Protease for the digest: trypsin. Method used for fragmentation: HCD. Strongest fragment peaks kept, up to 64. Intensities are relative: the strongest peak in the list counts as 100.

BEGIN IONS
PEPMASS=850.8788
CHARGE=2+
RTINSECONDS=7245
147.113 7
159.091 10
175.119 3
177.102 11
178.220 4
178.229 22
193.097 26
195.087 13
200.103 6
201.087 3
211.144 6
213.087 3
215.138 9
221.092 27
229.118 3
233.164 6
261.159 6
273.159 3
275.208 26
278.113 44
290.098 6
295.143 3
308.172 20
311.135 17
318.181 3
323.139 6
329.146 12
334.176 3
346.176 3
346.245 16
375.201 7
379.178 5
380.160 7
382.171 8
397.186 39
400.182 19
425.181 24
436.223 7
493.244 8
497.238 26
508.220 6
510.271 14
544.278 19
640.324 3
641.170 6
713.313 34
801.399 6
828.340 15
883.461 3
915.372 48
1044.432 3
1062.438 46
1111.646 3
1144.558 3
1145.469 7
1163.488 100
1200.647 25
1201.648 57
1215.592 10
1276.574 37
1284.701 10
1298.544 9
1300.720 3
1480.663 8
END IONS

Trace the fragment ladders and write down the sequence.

Charge 2+ and m/z 850.8788 put the neutral mass of the precursor at 1699.743 Da.

y series, C-terminal residue first, counted from water plus a proton (19.018):
y1 147.113: +128.095 = K
y2 275.208: +128.095 = K
y3 346.245: +71.037 = A
y4 497.238: +150.993 = C(+47.98)
y6 713.313: +216.075 = a gap (could be D + T, or E + S, in either order)
y7 828.340: +115.027 = D
y8 915.372: +87.032 = S
y9 1062.438: +147.066 = F
y10 1163.488: +101.050 = T
y11 1276.574: +113.086 = L/I
y13 1480.663: +204.089 = a gap (could be F + G, in either order)
MH+ minus the last y ion: 220.09 = a gap (could be G + Y, in either order)

b series, N-terminal residue first, counted from a proton (1.007):
b2 221.092: +220.085 = a gap (could be G + Y, in either order)
b3 278.113: +57.021 = G
b4 425.181: +147.068 = F

The steps fix [220.085]GFLTFSD[216.075]C[Trioxidation]AKK, where a mass stands for residues that they leave open. Any L could be I.

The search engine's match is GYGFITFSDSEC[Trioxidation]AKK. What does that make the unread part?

220.085: GY, 220.085 by calculation
216.075: SE, 216.075 by calculation
Total: 1699.740 Da calculated, 1699.743 Da from the precursor.

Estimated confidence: 90%
Fragment matches: 147.11 y1, 193.10 a2, 215.14 internal-IT, 221.09 b2, 233.16 internal-FI-CO, 261.16 internal-FI, 275.21 y2, 278.11 b3, 290.10 internal-SDS, 318.18 internal-GFI, 346.25 y3, 397.19 a4, 425.18 b4, 497.24 y4, 713.31 y6, 828.34 y7, 915.37 y8, 1044.43 y9-H2O, 1062.44 y9, 1145.47 y10-H2O, 1163.49 y10, 1276.57 y11, 1480.66 y13